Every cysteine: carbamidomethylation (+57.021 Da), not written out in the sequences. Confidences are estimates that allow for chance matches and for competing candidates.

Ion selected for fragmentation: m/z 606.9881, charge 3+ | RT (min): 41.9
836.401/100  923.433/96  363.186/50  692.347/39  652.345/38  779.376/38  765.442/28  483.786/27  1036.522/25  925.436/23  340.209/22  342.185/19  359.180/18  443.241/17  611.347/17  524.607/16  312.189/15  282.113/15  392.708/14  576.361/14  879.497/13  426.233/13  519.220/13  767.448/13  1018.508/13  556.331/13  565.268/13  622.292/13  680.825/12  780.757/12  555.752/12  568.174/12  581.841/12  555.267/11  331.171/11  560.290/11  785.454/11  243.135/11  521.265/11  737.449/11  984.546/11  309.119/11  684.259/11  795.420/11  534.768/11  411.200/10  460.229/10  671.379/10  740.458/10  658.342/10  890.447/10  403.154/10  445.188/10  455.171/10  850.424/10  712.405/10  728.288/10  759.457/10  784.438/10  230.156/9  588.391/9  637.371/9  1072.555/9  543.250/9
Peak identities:
y3 +DTK: 363.19
y6 +SEI: 692.35
y7 +S: 779.38
y8 +G: 836.40
y9 +S: 923.43
y10 +L: 1036.52
b4: 426.23
y10-18: 1018.51
b6-18: 652.35
b7-18: 765.44
b8-17: 879.50
internal-EI: 243.14
internal-PIM: 342.19
ID: INTPIMILSGSSEIDTK [strong]
Modified residues: none
Chemical formula: C78H135N19O28S
Calculated mass: 1817.9445 Da
Explained intensity: 43%
Bond coverage: 7 of 16
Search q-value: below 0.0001
Taxon: Caulobacter vibrioides
Order not fixed by the main ion series: I1-P4, I5-I7, S12-I14, D15-K17

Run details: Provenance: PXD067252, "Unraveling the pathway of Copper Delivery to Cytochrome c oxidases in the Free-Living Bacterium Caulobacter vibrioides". The sample derives from Caulobacter vibrioides NA1000. The sample: strain: NA1000; material: whole cells. Digestion of the proteins employed trypsin. MS instrument: timsTOF Pro.